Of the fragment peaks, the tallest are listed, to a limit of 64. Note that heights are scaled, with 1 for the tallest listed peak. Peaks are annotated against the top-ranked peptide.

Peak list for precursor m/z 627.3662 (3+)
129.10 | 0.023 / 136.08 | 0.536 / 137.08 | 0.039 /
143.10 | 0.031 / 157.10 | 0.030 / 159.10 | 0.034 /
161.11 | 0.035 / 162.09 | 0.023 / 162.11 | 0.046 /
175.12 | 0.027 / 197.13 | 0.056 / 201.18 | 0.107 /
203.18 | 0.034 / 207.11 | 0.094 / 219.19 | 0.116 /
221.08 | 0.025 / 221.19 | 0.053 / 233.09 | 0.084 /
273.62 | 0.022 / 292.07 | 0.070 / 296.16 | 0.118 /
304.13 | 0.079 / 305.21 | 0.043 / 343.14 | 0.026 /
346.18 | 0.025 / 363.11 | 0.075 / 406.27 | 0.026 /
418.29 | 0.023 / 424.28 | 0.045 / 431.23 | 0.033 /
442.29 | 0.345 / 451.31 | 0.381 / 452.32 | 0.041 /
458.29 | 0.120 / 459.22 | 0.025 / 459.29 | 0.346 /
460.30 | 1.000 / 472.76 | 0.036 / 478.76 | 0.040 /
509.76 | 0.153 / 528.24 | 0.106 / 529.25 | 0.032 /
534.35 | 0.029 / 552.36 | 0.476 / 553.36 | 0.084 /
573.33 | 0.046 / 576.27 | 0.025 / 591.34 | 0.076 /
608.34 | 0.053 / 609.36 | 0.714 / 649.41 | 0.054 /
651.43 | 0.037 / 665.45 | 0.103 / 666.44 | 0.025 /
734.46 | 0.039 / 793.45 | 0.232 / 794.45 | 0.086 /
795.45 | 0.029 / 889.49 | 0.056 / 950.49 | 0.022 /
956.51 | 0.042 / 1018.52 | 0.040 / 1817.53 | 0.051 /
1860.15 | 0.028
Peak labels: none
Putative peptide: unidentified

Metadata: Taxonomy: Phaeodactylum tricornutum. Experimental condition: material: cells; fraction: fraction 4. These spectra were measured on LTQ Orbitrap Velos. Fragment tolerance: 0.5 m/z.